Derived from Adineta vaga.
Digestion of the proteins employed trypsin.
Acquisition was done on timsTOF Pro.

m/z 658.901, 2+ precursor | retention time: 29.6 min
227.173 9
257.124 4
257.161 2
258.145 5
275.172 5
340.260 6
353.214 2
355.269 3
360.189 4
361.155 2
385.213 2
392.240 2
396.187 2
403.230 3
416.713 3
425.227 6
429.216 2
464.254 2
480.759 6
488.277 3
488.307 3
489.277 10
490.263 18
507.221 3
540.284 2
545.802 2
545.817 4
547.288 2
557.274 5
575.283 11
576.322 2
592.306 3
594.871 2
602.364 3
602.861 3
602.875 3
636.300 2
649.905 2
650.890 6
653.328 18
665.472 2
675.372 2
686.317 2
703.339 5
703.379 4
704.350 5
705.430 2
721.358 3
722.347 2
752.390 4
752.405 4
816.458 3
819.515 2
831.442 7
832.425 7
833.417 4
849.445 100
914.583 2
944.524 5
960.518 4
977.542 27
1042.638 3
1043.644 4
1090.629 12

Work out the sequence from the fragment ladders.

Precursor m/z 658.901 at 2+ works out to 1315.787 Da neutral mass.

Start at 19.018 (water plus a proton) and follow the y series from the C-terminus:
y2 275.172: +256.154 = a gap (could be K + Q, in either order)
y3 403.230: +128.058 = Q
y4 490.263: +87.033 = S
y5 653.328: +163.065 = Y
y6 752.390: +99.062 = V
y7 849.445: +97.055 = P
y8 977.542: +128.097 = K
y9 1090.629: +113.087 = L/I
Remaining mass between the last y ion and MH+: 226.17 = perhaps L/I + L/I

b series from the N-terminal end, starting value H+ (1.007):
b2 227.173: +226.166 = perhaps L/I + L/I
b3 340.260: +113.087 = L/I
b? 914.583: +574.323 = a gap, not read here
b? 1042.638: +128.055 = Q
Step from the last b ion to MH+ less water: 256.15 = a gap (could be K + Q, in either order)

Putting the steps together: [226.166 Da]LKPVYSQ[256.154 Da]. This is not a full sequence. Mass does not tell L from I, so L stands for either.

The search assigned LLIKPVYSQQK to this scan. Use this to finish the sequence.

The gap of 226.166 is LL, calculated 226.168.
The gap of 256.154 is QK, calculated 256.154.
Its calculated mass is 1315.786 Da, and the precursor gives 1315.787.

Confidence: 0.99
Fragment annotation:
275.172: y2+
403.230: y3+
490.263: y4+
653.328: y5+
752.390: y6+
849.445: y7+
425.227: y7++
977.542: y8+
489.277: y8++
1090.629: y9+
545.817: y9++
602.364: y10++
227.173: b2+
340.260: b3+
914.583: b8+
1042.638: b9+
257.161: y2-H2O+
258.145: y2-NH3+
636.300: y5-NH3+
831.442: y7-H2O+
832.425: y7-NH3+
416.713: y7-NH3++
960.518: y8-NH3+
480.759: y8-NH3++
649.905: prec-H2O++
257.124: internal-QQ
355.269: internal-LIK
360.189: internal-PVY
507.221: internal-YSQQ
575.283: internal-PVYSQ
703.339: internal-PVYSQQ
602.861: y10++ isotope